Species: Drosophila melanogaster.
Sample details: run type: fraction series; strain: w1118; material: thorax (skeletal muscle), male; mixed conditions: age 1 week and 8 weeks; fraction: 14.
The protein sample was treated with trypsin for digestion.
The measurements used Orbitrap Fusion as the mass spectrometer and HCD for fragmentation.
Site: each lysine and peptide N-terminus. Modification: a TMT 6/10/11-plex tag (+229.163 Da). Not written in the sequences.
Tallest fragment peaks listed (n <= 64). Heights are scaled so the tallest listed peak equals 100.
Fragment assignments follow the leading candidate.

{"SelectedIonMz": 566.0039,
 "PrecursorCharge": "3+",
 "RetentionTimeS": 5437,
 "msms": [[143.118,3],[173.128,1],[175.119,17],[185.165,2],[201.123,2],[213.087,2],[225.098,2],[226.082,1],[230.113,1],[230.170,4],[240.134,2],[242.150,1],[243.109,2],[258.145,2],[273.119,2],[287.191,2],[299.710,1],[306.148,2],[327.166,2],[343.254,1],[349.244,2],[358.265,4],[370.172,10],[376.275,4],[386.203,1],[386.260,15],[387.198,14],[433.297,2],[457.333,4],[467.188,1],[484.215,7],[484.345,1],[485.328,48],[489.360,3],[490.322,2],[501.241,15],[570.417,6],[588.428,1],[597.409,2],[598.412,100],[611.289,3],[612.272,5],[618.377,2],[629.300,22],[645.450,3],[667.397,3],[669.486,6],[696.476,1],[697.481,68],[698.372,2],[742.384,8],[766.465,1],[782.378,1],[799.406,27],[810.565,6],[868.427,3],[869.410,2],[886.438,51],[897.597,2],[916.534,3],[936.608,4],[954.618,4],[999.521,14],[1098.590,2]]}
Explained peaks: y1 (175.12); y3 (387.20); y4 (501.24); y5 (629.30); y6 (742.38); y7 (799.41); y8 (886.44); y9 (999.52); y10 (1098.59); b1 (287.19); b2 (386.26); b3 (485.33); b4 (598.41); b5 (697.48); b6 (810.57); b7 (897.60); b8 (954.62); y2-NH3 (273.12); y3-NH3 (370.17); y4-NH3 (484.22); y5-H2O (611.29); y5-NH3 (612.27); y5-H2O++ (306.15); y7-NH3 (782.38); y8-H2O (868.43); y8-NH3 (869.41); b8-H2O (936.61); a2 (358.27); a3 (457.33); a4 (570.42); a5 (669.49); int IS-CO (173.13); int IS (201.12); int PD (213.09); int ISG-H2O (240.13); int IQ (242.15); int QN (243.11); int ISG (258.15); int SGIQ (386.20); intact tag (230.17)
Ranking: {"GVVLVISGIQNPDR": "99%"}
PTMs: only the fixed ones
Error: +1.0 ppm
Bond coverage: 12 of 13
From protein: DNA repair protein XRCC1 (XRCC1, Q9UB07)
Protein positions: 427-440
Observed mass: 1694.990 Da